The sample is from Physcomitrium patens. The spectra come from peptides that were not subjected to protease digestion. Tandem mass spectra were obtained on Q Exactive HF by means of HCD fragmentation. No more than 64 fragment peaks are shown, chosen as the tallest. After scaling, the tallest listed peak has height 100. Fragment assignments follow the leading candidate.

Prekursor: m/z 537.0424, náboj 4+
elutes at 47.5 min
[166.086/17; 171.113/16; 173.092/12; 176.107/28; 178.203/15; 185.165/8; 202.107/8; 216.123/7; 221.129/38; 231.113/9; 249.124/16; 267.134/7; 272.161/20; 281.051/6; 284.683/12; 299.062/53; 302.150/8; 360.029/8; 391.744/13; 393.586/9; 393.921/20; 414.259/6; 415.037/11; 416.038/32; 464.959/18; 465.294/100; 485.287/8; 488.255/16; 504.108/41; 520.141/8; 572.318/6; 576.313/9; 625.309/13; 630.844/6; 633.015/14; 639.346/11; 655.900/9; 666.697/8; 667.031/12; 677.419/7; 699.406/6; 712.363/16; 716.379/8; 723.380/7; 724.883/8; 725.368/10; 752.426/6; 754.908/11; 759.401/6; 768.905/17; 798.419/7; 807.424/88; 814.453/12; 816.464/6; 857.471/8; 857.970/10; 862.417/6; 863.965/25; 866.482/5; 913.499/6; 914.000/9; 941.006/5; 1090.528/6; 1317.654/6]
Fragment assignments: y_1+ at 166.086, y_2+ at 267.134, y_7+ at 862.417, y_8++ at 488.255, y_9+ at 1090.528, y_11+ at 1317.654, y_12++ at 723.380, y_14++ at 807.424, y_15++ at 863.965, y_15+++ at 576.313, y_16++ at 913.499, y_17+++ at 633.015, y_18+++ at 666.697, b_2+ at 249.124, y_14-H2O++ at 798.419, b_2-H2O+ at 231.113, b_3-H2O+ at 302.150, a_2+ at 221.129, TAV internal at 272.161, PAKNID internal at 639.346, y_18+++ iso1 at 667.031, y_16++ iso1 at 914.000
ID: FTAVLPAKNIDLHRSQSTF (0.99)
Matched intensity: 36%
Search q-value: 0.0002
Order not fixed by the main ion series: P6-A7, N9-I10, H13-S17